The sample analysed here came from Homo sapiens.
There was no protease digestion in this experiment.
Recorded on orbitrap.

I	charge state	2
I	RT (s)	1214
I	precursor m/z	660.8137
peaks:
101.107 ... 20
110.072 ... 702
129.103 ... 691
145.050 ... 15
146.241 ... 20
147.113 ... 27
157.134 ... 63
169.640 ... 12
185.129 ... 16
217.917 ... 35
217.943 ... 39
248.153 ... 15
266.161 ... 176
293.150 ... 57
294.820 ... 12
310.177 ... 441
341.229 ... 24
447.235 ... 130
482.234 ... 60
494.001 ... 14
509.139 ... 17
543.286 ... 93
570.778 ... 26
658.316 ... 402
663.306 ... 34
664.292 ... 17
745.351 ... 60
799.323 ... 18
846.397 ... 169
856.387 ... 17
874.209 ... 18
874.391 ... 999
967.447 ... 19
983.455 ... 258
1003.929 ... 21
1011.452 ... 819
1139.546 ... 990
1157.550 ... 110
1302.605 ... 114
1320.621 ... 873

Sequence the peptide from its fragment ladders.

A neutral mass of 1319.613 Da follows from the precursor at m/z 660.8137 with charge 2+.

y fragments, read from the C-terminus, starting with one water and one proton (19.018):
y2 310.177: +291.159 = possibly K + Y (order not shown)
y3 447.235: +137.058 = H
y5 663.306: +216.071 = possibly D + T, or E + S (order not shown)
MH+ exceeds the last y ion by 657.31, corresponding to an open gap

b ladder as read from the N-terminus, with a proton (1.007) as the base:
b2 185.129: +184.122 = possibly A + L/I (order not shown)
b3 341.229: +156.100 = R
b5 543.286: +202.057 = possibly D + S (order not shown)
b6 658.316: +115.030 = D
b7 745.351: +87.035 = S
b8 874.391: +129.040 = E
b9 1011.452: +137.061 = H
b10 1139.546: +128.094 = K
From the end of the b ladder to the whole peptide (MH+, less water): 163.06 = Y

These singly charged ions give only part of the sequence: [gap 184.122]R[gap 202.057]DSEHKY.

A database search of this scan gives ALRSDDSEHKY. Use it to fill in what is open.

Gap 184.122 -> AL (184.121)
Gap 202.057 -> SD (202.059)
The peptide's calculated mass is 1319.611 Da.

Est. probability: 99%
Annotated peaks: 310.177 (y(2)) | 447.235 (y(3)) | 663.306 (y(5)) | 185.129 (b(2)) | 341.229 (b(3)) | 543.286 (b(5)) | 658.316 (b(6)) | 745.351 (b(7)) | 874.391 (b(8)) | 1011.452 (b(9)) | 1139.546 (b(10)) | 293.150 (y(2)-NH3) | 856.387 (b(8)-H2O) | 157.134 (a(2)) | 846.397 (a(8)) | 983.455 (a(9)) | 1320.621 (p) | 266.161 (internal-HK) | 482.234 (internal-SEHK) | 101.107 (immonium K) | 110.072 (immonium H)